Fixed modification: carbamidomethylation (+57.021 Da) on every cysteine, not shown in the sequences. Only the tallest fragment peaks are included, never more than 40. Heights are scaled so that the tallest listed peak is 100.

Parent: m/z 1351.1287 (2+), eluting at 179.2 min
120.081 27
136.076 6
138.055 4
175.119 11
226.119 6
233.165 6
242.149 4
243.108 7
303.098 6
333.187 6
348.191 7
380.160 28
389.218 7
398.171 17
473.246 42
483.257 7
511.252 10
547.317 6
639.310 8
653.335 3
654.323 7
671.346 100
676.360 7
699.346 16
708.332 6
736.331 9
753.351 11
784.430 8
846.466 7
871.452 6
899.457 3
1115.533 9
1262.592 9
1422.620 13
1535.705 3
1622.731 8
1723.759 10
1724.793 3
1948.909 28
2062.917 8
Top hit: YSFLQNPQTSLCFS(+27.99)ESIPTPSNR
ID confidence: 55%
Alternative assignments: YSFLQNPQTSLCFSES(+27.99)IPTPSNR, 35%
Positional isomers that this scan does not fully resolve.
Measured neutral mass: 2700.243 Da
Fragment ions (best match): 120.08 = imm. F; 136.08 = imm. Y; 175.12 = y1; 226.12 = int PQ; 242.15 = int LQ; 243.11 = int QN; 348.19 = int SFL; 380.16 = b3-H2O; 389.22 = int FLQ; 398.17 = b3; 473.25 = y4; 483.26 = a4; 511.25 = b4; 639.31 = b5; 653.34 = y6-H2O; 654.32 = y6-NH3; 671.35 = y6; 736.33 = b6-NH3; 753.35 = b6; 784.43 = y7; 871.45 = y8; 1115.53 = y10; 1262.59 = y11; 1422.62 = y12; 1535.71 = y13; 1622.73 = y14; 1723.76 = y15; 1948.91 = y17; 2062.92 = y18

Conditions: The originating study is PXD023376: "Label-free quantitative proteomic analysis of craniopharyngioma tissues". The sample analysed here came from Homo sapiens. Experimental condition: material: tumor tissue; clinical group: adamantinomatous craniopharyngioma. The sample was digested using trypsin. Instrument: Q Exactive Plus, HCD.